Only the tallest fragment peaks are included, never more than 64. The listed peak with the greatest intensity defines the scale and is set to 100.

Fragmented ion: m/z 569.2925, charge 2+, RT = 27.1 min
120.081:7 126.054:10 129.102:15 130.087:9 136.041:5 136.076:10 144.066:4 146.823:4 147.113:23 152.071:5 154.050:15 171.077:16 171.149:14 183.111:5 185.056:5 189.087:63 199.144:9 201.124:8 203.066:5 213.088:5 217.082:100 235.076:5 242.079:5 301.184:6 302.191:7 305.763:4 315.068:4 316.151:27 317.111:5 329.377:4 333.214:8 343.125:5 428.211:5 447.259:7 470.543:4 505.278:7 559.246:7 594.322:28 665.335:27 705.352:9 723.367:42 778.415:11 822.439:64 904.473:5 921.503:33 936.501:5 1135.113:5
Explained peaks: 147.113 y1 +K, 333.214 y3 +SV, 447.259 y4 +N, 594.322 y5 +F, 723.367 y6 +E, 822.439 y7 +V, 921.503 y8 +V, 217.082 b2 +SE, 316.151 b3 +V, 129.102 y1-H2O, 130.087 y1-NH3, 705.352 y6-H2O, 904.473 y8-NH3, 189.087 a2, 171.149 int. VV-CO, 199.144 int. VV, 120.081 immonium F
Peptide call: SEVVEFNSVK, 0.99
Mods: none | Chemical formula: C50H80N12O18 | Error: -0.8 ppm | Intensity explained: 69% | Bonds covered: 7 of 9 | Taxon: Olea europaea | Precursor neutral mass: 1136.570 Da | Residues whose order the peaks leave open: S1-E2, S8-V9

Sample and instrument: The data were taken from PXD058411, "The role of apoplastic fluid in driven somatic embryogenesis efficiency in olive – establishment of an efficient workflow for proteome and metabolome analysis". The sample derives from Olea europaea subsp. europaea. Experimental condition: strain: cultivar Galega vulgar, embryogenic line; material: conditioned culture medium (secretome). Digest: trypsin. The mass spectrometer used for acquisition was Orbitrap Exploris 240.